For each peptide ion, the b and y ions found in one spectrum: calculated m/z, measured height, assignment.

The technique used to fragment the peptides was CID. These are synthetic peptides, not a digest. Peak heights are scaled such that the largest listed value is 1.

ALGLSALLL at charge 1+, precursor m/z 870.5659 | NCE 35
[245.186, 0.01] <y2>
[355.234, 0.01] <b4>
[358.270, 0.01] <y3>
[429.307, 0.01] <y4>
[442.266, 0.02] <b5>
[513.303, 0.10] <b6>
[516.339, 0.01] <y5>
[626.387, 0.53] <b7>
[629.423, 0.01] <y6>
[686.445, 0.02] <y7>
[739.471, 1.00] <b8>
[799.529, 0.01] <y8>

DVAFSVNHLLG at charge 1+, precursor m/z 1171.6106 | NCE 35
[433.208, 0.01] <b4>
[439.266, 0.11] <y4>
[520.240, 0.04] <b5>
[553.309, 0.19] <y5>
[619.309, 0.03] <b6>
[652.378, 0.07] <y6>
[733.352, 0.08] <b7>
[739.410, 0.17] <y7>
[870.410, 0.80] <b8>
[886.478, 0.12] <y8>
[957.515, 0.13] <y9>
[983.495, 1.00] <b9>
[1056.584, 0.06] <y10>
[1096.579, 0.41] <b10>

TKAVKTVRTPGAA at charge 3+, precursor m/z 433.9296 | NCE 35
[151.097, 0.01] <b3++>
[161.092, 0.03] <y2>
[218.114, 0.01] <y3>
[230.150, 0.14] <b2>
[264.679, 0.04] <b5++>
[286.661, 0.01] <y6++>
[301.187, 0.03] <b3>
[315.166, 0.10] <y4>
[315.203, 0.10] <b6++>
[336.195, 0.01] <y7++>
[364.737, 0.03] <b7++>
[386.719, 0.12] <y8++>
[400.255, 0.20] <b4>
[416.214, 0.04] <y5>
[442.787, 0.02] <b8++>
[450.767, 0.11] <y9++>
[493.311, 0.03] <b9++>
[500.301, 0.09] <y10++>
[528.350, 0.36] <b5>
[535.819, 0.95] <y11++>
[541.838, 0.02] <b10++>
[570.348, 0.22] <b11++>
[572.315, 0.13] <y6>
[599.867, 0.07] <y12++>
[605.867, 1.00] <b12++>
[629.398, 0.01] <b6>
[671.383, 0.13] <y7>
[728.466, 0.01] <b7>
[772.431, 0.10] <y8>
[884.568, 0.01] <b8>
[900.526, 0.01] <y9>
[985.615, 0.01] <b9>
[999.595, 0.01] <y10>
[1070.632, 0.01] <y11>
[1082.668, 0.01] <b10>

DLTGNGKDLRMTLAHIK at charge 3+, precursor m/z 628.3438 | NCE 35
[199.132, 0.01] <y3++>
[229.118, 0.06] <b2>
[260.197, 0.05] <y2>
[291.192, 0.01] <y5++>
[330.166, 0.01] <b3>
[341.716, 0.01] <y6++>
[387.187, 0.06] <b4>
[397.256, 0.02] <y3>
[401.190, 0.01] <b8++>
[407.236, 0.02] <y7++>
[457.733, 0.02] <b9++>
[468.293, 0.05] <y4>
[485.287, 0.03] <y8++>
[501.230, 0.08] <b5>
[535.783, 0.23] <b10++>
[541.829, 1.00] <y9++>
[558.252, 0.10] <b6>
[581.377, 0.07] <y5>
[599.342, 0.12] <y10++>
[663.390, 0.03] <y11++>
[682.425, 0.10] <y6>
[686.347, 0.07] <b7>
[691.900, 0.26] <y12++>
[708.369, 0.08] <b13++>
[743.888, 0.13] <b14++>
[777.433, 0.19] <y14++>
[801.374, 0.48] <b8>
[812.417, 0.42] <b15++>
[813.465, 0.20] <y7>
[827.956, 0.59] <y15++>
[868.959, 0.18] <b16++>
[884.499, 0.02] <y16++>
[914.458, 0.03] <b9>
[969.566, 0.01] <y8>
[1070.559, 0.01] <b10>
[1082.650, 0.01] <y9>
[1197.677, 0.01] <y10>
[1486.768, 0.01] <b14>

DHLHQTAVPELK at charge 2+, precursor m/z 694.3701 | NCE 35
[253.093, 0.14] <b2>
[260.197, 0.19] <y2>
[366.177, 0.20] <b3>
[379.226, 0.01] <y7++>
[389.239, 0.01] <y3>
[402.193, 0.01] <b7++>
[443.256, 0.01] <y8++>
[486.292, 0.91] <y4>
[500.254, 0.01] <b9++>
[503.236, 0.13] <b4>
[511.785, 0.03] <y9++>
[564.775, 0.09] <b10++>
[568.327, 0.09] <y10++>
[585.361, 0.09] <y5>
[621.317, 0.12] <b11++>
[631.295, 0.17] <b5>
[636.857, 0.85] <y11++>
[656.398, 0.08] <y6>
[732.342, 0.05] <b6>
[757.445, 0.14] <y7>
[803.379, 0.11] <b7>
[885.504, 0.26] <y8>
[902.448, 1.00] <b8>
[999.501, 0.02] <b9>
[1022.563, 0.40] <y9>
[1128.543, 0.21] <b10>
[1135.647, 0.12] <y10>
[1241.627, 0.06] <b11>

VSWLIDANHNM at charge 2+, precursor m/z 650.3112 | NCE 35
[187.108, 0.01] <b2>
[264.101, 0.05] <y2>
[351.137, 0.01] <y6++>
[373.187, 0.13] <b3>
[401.160, 0.07] <y3>
[407.679, 0.01] <y7++>
[464.221, 0.01] <y8++>
[486.271, 0.31] <b4>
[515.203, 0.18] <y4>
[518.764, 0.02] <b9++>
[557.261, 0.31] <y9++>
[586.240, 0.30] <y5>
[599.355, 0.29] <b5>
[600.777, 0.15] <y10++>
[701.267, 1.00] <y6>
[714.382, 0.13] <b6>
[785.419, 0.09] <b7>
[814.351, 0.89] <y7>
[899.462, 0.04] <b8>
[927.435, 0.28] <y8>
[1036.521, 0.09] <b9>
[1113.515, 0.08] <y9>
[1150.564, 0.04] <b10>
[1200.547, 0.03] <y10>

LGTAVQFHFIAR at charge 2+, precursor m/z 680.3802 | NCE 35
[246.156, 0.06] <y2>
[272.160, 0.04] <b3>
[343.198, 0.07] <b4>
[359.240, 0.12] <y3>
[442.266, 0.09] <b5>
[501.264, 0.02] <b9++>
[506.309, 0.48] <y4>
[509.285, 0.21] <y8++>
[544.804, 0.32] <y9++>
[557.806, 0.05] <b10++>
[570.325, 0.07] <b6>
[593.324, 0.04] <b11++>
[595.327, 0.80] <y10++>
[623.838, 0.35] <y11++>
[643.367, 0.63] <y5>
[717.393, 0.05] <b7>
[790.436, 0.72] <y6>
[854.452, 0.23] <b8>
[918.494, 1.00] <y7>
[1001.520, 0.13] <b9>
[1017.563, 0.38] <y8>
[1088.600, 0.07] <y9>
[1114.604, 0.11] <b10>
[1185.641, 0.13] <b11>
[1189.648, 0.03] <y10>
[1246.669, 0.01] <y11>